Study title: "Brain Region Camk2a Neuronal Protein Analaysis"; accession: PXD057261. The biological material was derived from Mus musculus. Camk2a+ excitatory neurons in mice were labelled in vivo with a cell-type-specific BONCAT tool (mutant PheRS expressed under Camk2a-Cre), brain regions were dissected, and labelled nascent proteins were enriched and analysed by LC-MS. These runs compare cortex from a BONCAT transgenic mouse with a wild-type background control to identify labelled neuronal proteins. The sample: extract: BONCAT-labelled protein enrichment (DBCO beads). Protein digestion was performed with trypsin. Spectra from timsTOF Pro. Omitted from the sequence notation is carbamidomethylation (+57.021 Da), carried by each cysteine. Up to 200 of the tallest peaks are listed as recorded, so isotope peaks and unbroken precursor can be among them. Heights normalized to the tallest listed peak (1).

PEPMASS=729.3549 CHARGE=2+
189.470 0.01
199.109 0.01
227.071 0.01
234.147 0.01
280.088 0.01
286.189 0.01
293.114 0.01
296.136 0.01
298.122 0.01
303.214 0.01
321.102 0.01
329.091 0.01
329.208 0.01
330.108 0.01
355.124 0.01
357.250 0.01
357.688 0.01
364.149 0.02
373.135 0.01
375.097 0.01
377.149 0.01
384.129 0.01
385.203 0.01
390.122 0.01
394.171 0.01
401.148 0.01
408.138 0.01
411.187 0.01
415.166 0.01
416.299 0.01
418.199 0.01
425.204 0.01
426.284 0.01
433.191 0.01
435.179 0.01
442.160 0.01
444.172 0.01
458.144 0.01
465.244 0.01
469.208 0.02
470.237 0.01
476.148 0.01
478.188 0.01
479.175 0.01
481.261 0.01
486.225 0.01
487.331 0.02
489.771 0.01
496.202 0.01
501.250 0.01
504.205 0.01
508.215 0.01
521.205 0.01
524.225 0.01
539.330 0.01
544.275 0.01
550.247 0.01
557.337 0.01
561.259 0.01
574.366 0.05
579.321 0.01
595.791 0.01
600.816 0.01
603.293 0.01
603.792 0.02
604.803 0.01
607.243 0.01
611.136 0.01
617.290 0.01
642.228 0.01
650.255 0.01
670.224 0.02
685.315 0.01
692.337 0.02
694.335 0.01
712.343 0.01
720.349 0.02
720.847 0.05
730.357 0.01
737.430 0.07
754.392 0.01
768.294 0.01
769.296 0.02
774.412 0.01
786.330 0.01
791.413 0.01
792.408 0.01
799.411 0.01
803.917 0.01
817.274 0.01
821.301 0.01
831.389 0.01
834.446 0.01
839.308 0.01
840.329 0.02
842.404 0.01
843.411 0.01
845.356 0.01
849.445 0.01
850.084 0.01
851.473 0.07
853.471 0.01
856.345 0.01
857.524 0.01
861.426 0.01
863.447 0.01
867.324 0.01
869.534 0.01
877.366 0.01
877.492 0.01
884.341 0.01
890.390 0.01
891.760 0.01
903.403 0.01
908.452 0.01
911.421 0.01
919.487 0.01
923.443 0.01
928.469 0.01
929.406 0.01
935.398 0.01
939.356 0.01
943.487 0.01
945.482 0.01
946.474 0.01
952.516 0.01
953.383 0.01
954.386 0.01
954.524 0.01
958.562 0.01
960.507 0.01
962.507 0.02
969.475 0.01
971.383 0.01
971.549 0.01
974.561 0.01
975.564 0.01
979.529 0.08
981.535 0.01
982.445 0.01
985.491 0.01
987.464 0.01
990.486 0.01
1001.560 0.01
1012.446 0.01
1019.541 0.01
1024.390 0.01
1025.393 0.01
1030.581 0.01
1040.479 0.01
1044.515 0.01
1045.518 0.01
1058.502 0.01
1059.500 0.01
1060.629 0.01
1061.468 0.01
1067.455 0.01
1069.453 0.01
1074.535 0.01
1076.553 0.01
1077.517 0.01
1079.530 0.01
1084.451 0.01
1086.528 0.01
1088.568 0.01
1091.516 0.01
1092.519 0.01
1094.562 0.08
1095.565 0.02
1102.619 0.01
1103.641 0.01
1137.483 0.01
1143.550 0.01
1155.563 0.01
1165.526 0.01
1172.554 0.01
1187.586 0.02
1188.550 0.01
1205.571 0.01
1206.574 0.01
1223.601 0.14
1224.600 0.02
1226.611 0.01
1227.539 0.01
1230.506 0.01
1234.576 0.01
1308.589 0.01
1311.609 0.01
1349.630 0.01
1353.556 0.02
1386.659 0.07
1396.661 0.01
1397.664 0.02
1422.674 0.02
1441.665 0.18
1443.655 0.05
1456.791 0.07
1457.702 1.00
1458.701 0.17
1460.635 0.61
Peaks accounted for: 303.214 (y2 +KR), 416.299 (y3 +L), 487.331 (y4 +A), 574.366 (y5 +S), 737.430 (y6 +Y), 851.473 (y7 +N), 979.529 (y8 +Q), 1094.562 (y9 +D), 1223.601 (y10 +E), 1386.659 (y11 +Y), 364.149 (b3 +AYE), 479.175 (b4 +D), 884.341 (b7 +QNY), 971.383 (b8 +S), 286.189 (y2-NH3), 557.337 (y5-NH3), 834.446 (y7-NH3), 962.507 (y8-NH3), 481.261 (y8-H2O^2), 1076.553 (y9-H2O), 603.293 (y10-H2O^2), 603.792 (y10-NH3^2), 685.315 (y11-NH3^2), 867.324 (b7-NH3), 1024.390 (b9-H2O), 1137.483 (b10-H2O), 856.345 (a7), 720.349 (parent-H2O^2), 720.847 (parent-NH3^2), 1457.702 (parent), 355.124 (internal EDQ-H2O), 373.135 (internal EDQ), 408.138 (internal YED), 1025.393 (b9-H2O+i), 1095.565 (y9+i), 1224.600 (y10+i), 1458.701 (parent+i)
Best match: AYEDQNYSALKR
Confidence: very strong
Modifications: none
Elemental formula: C63H96N18O22
Theoretical neutral mass: 1456.6947 Da
Bonds covered: 10 of 11
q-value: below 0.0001
Protein's organism: Mus musculus